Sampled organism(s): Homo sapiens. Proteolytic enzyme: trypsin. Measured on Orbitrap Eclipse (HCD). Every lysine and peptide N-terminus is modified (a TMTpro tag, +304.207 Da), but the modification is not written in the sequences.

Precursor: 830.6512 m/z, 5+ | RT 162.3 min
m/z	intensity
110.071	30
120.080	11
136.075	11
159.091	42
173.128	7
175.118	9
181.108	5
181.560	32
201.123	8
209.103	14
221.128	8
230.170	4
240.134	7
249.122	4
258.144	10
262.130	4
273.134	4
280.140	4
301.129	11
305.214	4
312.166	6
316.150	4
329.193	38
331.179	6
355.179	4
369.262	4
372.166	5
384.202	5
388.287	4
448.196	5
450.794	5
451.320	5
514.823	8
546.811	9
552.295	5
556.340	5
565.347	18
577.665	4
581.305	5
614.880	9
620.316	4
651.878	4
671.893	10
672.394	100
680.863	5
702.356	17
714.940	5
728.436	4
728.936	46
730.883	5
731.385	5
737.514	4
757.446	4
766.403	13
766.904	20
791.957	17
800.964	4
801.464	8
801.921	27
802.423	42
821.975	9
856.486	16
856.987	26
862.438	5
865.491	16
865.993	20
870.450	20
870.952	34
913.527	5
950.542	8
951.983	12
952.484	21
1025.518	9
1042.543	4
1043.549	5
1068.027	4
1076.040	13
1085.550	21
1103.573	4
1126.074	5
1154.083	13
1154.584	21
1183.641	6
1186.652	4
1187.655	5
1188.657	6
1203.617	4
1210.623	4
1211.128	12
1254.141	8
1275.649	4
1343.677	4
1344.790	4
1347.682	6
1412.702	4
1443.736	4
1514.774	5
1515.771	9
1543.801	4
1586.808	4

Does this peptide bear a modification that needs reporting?
No, none to report.

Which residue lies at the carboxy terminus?
Arginine, R.

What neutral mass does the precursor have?
It is 4148.220 Da, since (m/z − 1.00728) × 5 gives that value.

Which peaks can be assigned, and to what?
175.118 y1
329.193 y3
702.356 y6
730.883 y13 2+
766.403 y14 2+
801.921 y15 2+
870.450 y16 2+
951.983 y17 2+
1025.518 y18 2+
1076.040 y19 2+
1154.083 y21 2+
1210.623 y22 2+
1254.141 y23 2+
737.514 b1
369.262 b1 2+
450.794 b2 2+
514.823 b4 2+
565.347 b5 2+
614.880 b6 2+
672.394 b7 2+
728.936 b8 2+
821.975 b9 2+
865.491 b10 2+
950.542 b12 2+
312.166 y3-NH3
1085.550 y9-NH3
1443.736 y13-NH3
1514.774 y14-NH3
556.340 b5-H2O 2+
856.486 b10-H2O 2+
913.527 b11-NH3 2+
173.128 internal TV-CO
181.108 internal HA-CO
201.123 internal TV
209.103 internal HA
221.128 internal TF-CO
240.134 internal SIG-H2O
249.122 internal TF
258.144 internal SIG
273.134 internal YH-CO
280.140 internal HAA
301.129 internal YH
316.150 internal TVD
372.166 internal YHA
448.196 internal FYH
110.071 imm(H)
120.080 imm(F)
136.075 imm(Y)
159.091 imm(W)
305.214 whole tag
731.385 y13 2+ isotope
766.904 y14 2+ isotope
802.423 y15 2+ isotope
856.987 b10-H2O 2+ isotope
865.993 b10 2+ isotope
870.952 y16 2+ isotope
952.484 y17 2+ isotope
1154.584 y21 2+ isotope
1515.771 y14-NH3 isotope

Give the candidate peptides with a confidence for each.
KYGATVDLWSIGVTFYHAATGSLPFRPFEGPR (prob. 0.99)

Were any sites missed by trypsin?
The count is 1, after K1.

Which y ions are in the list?
y1, y3, y6, y13, y14, y15, y16, y17, y18, y19, y21, y22 and y23.